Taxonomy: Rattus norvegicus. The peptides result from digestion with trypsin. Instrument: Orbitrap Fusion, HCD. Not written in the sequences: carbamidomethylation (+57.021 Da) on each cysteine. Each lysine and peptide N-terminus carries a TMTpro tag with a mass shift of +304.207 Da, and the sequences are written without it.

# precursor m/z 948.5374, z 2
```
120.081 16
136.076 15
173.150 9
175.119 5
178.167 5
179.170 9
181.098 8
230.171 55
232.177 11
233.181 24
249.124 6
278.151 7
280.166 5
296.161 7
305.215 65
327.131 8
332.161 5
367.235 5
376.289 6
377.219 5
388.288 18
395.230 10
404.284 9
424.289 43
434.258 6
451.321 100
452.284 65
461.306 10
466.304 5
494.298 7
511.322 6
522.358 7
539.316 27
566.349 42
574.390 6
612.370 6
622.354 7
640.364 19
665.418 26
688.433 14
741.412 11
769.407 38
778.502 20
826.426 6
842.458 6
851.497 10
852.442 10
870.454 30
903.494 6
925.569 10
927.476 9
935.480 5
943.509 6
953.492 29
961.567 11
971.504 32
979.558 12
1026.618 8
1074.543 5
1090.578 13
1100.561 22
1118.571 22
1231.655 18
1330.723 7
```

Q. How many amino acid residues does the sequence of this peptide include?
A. The peptide is 11 residues long.

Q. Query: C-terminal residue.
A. The residue is lysine (K).

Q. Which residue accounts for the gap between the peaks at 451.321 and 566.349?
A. The step is 115.028; aspartate (D) has residue mass 115.027 and matches it.

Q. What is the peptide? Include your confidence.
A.
- FSTETTFLVDK (near certain)

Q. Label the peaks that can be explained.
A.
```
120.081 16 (imm F)
136.076 15 (?)
173.150 9 (?)
175.119 5 (?)
178.167 5 (?)
179.170 9 (?)
181.098 8 (?)
230.171 55 (?)
232.177 11 (?)
233.181 24 (?)
249.124 6 (int(TF))
278.151 7 (?)
280.166 5 (?)
296.161 7 (?)
305.215 65 (whole tag)
327.131 8 (?)
332.161 5 (?)
367.235 5 (?)
376.289 6 (?)
377.219 5 (?)
388.288 18 (?)
395.230 10 (?)
404.284 9 (?)
424.289 43 (a1)
434.258 6 (?)
451.321 100 (y1)
452.284 65 (b1)
461.306 10 (?)
466.304 5 (?)
494.298 7 (?)
511.322 6 (a2)
522.358 7 (?)
539.316 27 (b2)
566.349 42 (y2)
574.390 6 (?)
612.370 6 (a3)
622.354 7 (b3-H2O)
640.364 19 (b3)
665.418 26 (y3)
688.433 14 (?)
741.412 11 (a4)
769.407 38 (b4)
778.502 20 (y4)
826.426 6 (?)
842.458 6 (a5)
851.497 10 (?)
852.442 10 (b5-H2O)
870.454 30 (b5)
903.494 6 (?)
925.569 10 (y5)
927.476 9 (?)
935.480 5 (?)
943.509 6 (a6)
953.492 29 (b6-H2O)
961.567 11 (?)
971.504 32 (b6)
979.558 12 (?)
1026.618 8 (y6)
1074.543 5 (?)
1090.578 13 (a7)
1100.561 22 (b7-H2O)
1118.571 22 (b7)
1231.655 18 (b8)
1330.723 7 (b9)
```

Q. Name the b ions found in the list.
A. b1, b2, b3, b4, b5, b6, b7, b8 and b9.

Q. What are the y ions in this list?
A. y1, y2, y3, y4, y5 and y6.

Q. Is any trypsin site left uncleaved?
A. No.